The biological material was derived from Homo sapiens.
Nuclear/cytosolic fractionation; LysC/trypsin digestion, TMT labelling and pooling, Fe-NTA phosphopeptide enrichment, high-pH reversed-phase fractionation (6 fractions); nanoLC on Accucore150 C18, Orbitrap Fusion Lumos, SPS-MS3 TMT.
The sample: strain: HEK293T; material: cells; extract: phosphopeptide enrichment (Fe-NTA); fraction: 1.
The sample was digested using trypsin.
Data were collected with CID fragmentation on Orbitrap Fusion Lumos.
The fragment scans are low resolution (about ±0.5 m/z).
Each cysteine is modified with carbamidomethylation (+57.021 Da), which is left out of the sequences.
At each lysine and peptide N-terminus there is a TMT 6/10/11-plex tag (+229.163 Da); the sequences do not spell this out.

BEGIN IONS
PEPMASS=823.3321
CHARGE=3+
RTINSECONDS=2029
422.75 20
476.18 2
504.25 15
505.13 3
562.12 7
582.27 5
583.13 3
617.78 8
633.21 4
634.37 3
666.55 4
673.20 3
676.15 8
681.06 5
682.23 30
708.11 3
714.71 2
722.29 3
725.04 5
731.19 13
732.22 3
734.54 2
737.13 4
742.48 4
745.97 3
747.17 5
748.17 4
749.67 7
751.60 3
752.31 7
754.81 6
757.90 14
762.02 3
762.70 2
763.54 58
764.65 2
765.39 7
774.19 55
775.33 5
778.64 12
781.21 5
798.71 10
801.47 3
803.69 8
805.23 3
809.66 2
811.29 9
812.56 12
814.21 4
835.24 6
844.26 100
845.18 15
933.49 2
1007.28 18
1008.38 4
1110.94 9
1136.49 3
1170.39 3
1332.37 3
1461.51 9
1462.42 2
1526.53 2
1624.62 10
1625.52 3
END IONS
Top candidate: DAS(ph)PTPST(ph)DAEYPANGSGADR (0.30); alternatively DAS(ph)PTPS(ph)TDAEYPANGSGADR (0.30); alternatively DAS(ph)PT(ph)PSTDAEYPANGSGADR (0.10); alternatively DASPT(ph)PST(ph)DAEYPANGSGADR (0.10)
Same sequence; the site is what is uncertain.
Source protein: Cytoplasmic protein NCK2 (NCK2, O43639); Location: 88-108; Taxon: Homo sapiens; Measured neutral mass: 2466.974 Da
Peak annotations (first sequence): y(6) = 562.12, y(7) +N = 676.15, y(9) +PA = 844.26, y(9)++ = 422.75, y(10) +Y = 1007.28, y(10)++ = 504.25, y(11) +E = 1136.49, y(14)++ +T(ph)DA = 752.31, b(5) = 781.21, b(10) = 1332.37, b(10)++ = 666.55, b(11) +E = 1461.51, b(11)++ = 731.19, b(12) +Y = 1624.62, y(16)-H2O++ = 835.24, b(10)-H3PO4++ = 617.78, b(11)-H3PO4++ = 682.23, b(11)-H2O++ = 722.29, b(12)-H3PO4 = 1526.53, b(12)-H3PO4++ = 763.54, b(12)-H2O++ = 803.69, b(16)-H3PO4++ = 933.49, b(12)++ or b(13)-H3PO4++ = 812.56, y(9) isotope = 845.18, y(10) isotope = 1008.38, b(11) isotope = 1462.42, b(12) isotope = 1625.52